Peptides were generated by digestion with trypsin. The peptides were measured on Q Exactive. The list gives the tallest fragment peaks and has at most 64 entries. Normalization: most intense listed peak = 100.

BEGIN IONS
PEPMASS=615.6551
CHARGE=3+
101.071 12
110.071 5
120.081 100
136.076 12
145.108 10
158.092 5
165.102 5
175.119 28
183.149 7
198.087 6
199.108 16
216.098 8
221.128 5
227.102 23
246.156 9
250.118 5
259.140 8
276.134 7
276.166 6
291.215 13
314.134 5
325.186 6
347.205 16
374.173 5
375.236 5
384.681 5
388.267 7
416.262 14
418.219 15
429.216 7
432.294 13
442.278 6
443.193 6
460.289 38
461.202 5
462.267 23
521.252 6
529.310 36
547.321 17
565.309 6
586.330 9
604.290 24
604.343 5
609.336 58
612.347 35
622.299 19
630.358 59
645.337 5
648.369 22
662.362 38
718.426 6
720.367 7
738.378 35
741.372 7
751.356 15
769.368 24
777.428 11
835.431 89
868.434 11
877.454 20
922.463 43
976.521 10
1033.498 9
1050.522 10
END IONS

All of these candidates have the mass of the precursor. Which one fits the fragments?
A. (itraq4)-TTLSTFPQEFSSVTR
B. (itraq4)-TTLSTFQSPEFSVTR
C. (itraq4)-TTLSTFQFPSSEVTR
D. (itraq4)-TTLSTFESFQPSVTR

Selected: B, (itraq4)-TTLSTFQSPEFSVTR.

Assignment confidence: near certain, 99%
Matched peaks: {"immonium F": 120.081, "y7+": 835.431, "b5-H2O+": 630.358, "y5+": 609.336, "y8+": 922.463, "b3+": 460.289, "b4-H2O+": 529.310, "y6+": 738.378, "y1+": 175.119, "int. PE": 227.102, "y4+": 462.267, "b5+": 648.369, "b4+": 547.321, "b2+": 347.205, "int. PE-CO": 199.108, "y7++": 418.219, "a3+": 432.294, "immonium Q": 101.071, "b6-H2O+": 777.428, "y9+": 1050.522, "tag ion": 145.108, "y9-NH3+": 1033.498, "b1+": 246.156, "int. QS": 216.098, "y2-NH3+": 259.140, "y6-H2O+": 720.367, "int. FQ": 276.134, "y13-NH3++": 741.372, "y2+": 276.166, "b3-H2O+": 442.278, "int. QS-H2O": 198.087, "y1-NH3+": 158.092, "int. SPE": 314.134, "y3+": 375.236, "int. PEF": 374.173, "int. SPEF": 461.202}